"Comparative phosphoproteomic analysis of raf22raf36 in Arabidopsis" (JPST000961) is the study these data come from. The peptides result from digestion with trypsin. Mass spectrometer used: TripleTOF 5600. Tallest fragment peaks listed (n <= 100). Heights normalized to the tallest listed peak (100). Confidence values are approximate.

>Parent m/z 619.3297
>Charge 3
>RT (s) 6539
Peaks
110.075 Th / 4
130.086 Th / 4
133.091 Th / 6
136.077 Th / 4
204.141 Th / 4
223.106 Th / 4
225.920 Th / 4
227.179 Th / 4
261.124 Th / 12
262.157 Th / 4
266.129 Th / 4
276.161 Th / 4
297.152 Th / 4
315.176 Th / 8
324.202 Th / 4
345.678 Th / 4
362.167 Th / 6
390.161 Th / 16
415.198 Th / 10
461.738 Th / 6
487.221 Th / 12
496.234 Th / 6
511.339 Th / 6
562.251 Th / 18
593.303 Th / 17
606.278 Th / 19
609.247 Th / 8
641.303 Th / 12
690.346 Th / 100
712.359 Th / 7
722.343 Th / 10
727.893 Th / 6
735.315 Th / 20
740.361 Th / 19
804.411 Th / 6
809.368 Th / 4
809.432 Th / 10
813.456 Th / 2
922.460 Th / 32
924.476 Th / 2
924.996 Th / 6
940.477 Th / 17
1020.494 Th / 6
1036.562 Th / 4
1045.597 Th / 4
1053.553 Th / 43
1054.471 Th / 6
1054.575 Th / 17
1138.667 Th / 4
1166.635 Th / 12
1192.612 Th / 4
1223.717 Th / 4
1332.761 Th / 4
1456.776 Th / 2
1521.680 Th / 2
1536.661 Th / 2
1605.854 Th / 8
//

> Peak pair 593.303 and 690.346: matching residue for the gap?
Gap of 97.043 observed, consistent with residue mass 97.053 for proline (P).

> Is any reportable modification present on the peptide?
Negative.

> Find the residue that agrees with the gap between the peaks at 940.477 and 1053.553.
The gap comes to 113.076. The residue that fits is leucine or isoleucine (L/I), residue mass 113.084.

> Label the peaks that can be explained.
204.141 y2
496.234 y4
593.303 y5
297.152 y5²⁺
690.346 y6
345.678 y6²⁺
415.198 b3
641.303 b5
740.361 b6
940.477 b8
1053.553 b9
1166.635 b10
130.086 y1-NH3
315.176 y3-H2O
722.343 b6-H2O
362.167 b6-NH3²⁺
922.460 b8-H2O
461.738 b8-H2O²⁺
1036.562 b9-NH3
712.359 a6
1138.667 a10
227.179 internal-LI
261.124 internal-PY
390.161 internal-PYE
487.221 internal-PPYE
136.077 immonium Y

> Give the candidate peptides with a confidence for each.
#1 EERPEVLSLIPPYEGK - 0.95